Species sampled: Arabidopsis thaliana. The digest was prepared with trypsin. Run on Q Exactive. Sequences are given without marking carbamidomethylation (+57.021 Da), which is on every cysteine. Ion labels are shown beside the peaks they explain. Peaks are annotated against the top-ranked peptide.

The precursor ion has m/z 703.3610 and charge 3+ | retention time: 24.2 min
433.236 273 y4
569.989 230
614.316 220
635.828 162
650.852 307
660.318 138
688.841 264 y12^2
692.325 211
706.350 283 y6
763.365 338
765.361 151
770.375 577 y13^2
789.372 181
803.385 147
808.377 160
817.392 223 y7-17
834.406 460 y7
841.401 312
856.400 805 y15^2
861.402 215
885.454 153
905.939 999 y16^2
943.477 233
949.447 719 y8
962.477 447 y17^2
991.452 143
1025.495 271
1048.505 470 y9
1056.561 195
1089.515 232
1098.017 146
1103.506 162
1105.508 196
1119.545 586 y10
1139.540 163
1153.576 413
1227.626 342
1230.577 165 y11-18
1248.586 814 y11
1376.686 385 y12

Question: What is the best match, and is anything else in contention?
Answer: ALIVGDYKEAVDQCITANK
Confidence: firm

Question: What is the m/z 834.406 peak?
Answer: m/z 834.406 is assigned as y7, that is, the last 7 residues (QCITANK), charge 1+.